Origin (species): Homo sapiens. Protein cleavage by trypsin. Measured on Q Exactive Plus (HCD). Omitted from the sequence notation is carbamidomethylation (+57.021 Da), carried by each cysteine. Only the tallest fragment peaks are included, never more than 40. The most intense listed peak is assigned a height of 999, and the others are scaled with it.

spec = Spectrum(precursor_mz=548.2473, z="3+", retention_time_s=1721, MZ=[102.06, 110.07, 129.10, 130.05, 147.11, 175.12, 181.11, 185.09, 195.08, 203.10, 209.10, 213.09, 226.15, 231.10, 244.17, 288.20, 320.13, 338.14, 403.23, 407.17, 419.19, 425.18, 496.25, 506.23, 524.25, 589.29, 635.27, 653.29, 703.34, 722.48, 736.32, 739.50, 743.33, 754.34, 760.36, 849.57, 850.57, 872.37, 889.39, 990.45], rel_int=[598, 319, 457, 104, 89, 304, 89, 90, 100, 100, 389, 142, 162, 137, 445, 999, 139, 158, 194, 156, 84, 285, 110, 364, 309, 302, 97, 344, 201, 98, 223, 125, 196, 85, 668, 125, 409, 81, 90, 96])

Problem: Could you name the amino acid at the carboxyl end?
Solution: R, arginine.

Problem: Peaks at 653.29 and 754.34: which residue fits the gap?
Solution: Subtraction gives 101.05, which matches the residue mass of threonine (T) (101.05).

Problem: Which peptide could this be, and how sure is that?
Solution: HAESVETEGNGEDLR (confidence 99%)

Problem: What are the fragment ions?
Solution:
imm E	102.06
imm H	110.07
y_1	175.12
a_2	181.11
int ET-CO	203.10
b_2	209.10
int ET-H2O	213.09
int ET	231.10
y_2	288.20
b_3-H2O	320.13
b_3	338.14
y_3	403.23
b_4-H2O	407.17
b_4	425.18
a_5	496.25
b_5-H2O	506.23
b_5	524.25
y_5	589.29
b_6-H2O	635.27
b_6	653.29
y_6	703.34
b_7-H2O	736.32
y_7-NH3	743.33
b_7	754.34
y_7	760.36
y_8-NH3	872.37
y_8	889.39
y_9	990.45